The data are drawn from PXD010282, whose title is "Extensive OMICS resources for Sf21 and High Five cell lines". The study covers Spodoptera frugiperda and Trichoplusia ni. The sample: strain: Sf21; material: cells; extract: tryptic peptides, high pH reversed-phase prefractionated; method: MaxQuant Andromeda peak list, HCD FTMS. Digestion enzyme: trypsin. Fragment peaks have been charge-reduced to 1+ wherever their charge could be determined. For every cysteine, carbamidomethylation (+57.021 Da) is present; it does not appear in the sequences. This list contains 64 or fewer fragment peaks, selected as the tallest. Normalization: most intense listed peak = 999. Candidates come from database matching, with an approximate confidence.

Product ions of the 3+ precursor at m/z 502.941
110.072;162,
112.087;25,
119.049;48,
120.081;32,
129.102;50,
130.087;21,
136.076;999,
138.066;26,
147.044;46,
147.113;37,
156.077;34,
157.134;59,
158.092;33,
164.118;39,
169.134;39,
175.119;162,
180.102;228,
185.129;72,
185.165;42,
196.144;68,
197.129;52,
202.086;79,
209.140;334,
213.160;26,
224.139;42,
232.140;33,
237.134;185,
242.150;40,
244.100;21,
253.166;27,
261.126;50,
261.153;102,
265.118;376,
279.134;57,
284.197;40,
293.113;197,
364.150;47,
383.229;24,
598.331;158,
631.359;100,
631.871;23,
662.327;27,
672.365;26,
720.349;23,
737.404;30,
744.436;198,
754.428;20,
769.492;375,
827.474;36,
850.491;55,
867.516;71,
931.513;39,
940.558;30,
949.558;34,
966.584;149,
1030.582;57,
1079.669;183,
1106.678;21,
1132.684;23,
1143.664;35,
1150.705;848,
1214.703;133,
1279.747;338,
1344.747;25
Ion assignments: {"112.087": "Imm-R-NH3", "136.076": "Imm-Y", "158.092": "y1-NH3", "175.119": "y1", "265.118": "a2", "284.197": "ALV internal", "293.113": "b2", "364.150": "b3", "598.331": "y6-CH4SO", "662.327": "y6", "754.428": "y7-CH4SO", "827.474": "b7-H2O", "867.516": "y8-CH4SO", "931.513": "y8", "966.584": "y9-CH4SO", "1030.582": "y9", "1079.669": "y10-CH4SO", "1143.664": "y10", "1150.705": "y11-CH4SO", "1214.703": "y11", "1279.747": "y12-CH4SO"}
Suggested sequence: YEALVLRPAATM[Oxidation]R
Match probability: 99%
Chemical formula: C66H111N19O19S; Theoretical neutral mass: 1505.8024 Da; Bonds covered: 6 of 12; Organism: Spodoptera frugiperda; Neutral mass: 1505.801 Da